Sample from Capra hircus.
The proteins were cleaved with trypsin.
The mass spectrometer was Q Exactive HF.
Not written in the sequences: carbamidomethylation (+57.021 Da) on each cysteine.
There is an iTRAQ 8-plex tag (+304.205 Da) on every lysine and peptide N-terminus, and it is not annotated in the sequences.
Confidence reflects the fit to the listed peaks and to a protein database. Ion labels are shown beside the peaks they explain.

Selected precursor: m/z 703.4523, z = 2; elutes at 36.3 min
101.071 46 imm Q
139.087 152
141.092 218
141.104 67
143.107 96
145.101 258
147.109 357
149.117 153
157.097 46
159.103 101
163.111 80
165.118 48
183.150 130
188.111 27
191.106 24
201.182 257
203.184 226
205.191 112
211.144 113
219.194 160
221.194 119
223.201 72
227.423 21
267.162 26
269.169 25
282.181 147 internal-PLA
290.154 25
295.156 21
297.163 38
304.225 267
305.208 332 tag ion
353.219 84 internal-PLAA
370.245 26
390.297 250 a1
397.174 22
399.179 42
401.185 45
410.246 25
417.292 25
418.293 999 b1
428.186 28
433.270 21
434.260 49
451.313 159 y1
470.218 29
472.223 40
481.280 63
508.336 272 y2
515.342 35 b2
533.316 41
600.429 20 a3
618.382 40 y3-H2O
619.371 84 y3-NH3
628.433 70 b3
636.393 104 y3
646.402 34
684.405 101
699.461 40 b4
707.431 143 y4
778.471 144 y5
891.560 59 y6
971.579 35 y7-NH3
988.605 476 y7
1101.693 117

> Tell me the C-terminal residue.
Residue: lysine (K).

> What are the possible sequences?
#1 LPLAAQGK	99%

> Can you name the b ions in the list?
b1, b2, b3 and b4.

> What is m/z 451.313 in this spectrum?
At m/z 451.313 the ion is y1, which denotes the last residue (K), charge 1+.

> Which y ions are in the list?
y1, y2, y3, y4, y5, y6 and y7.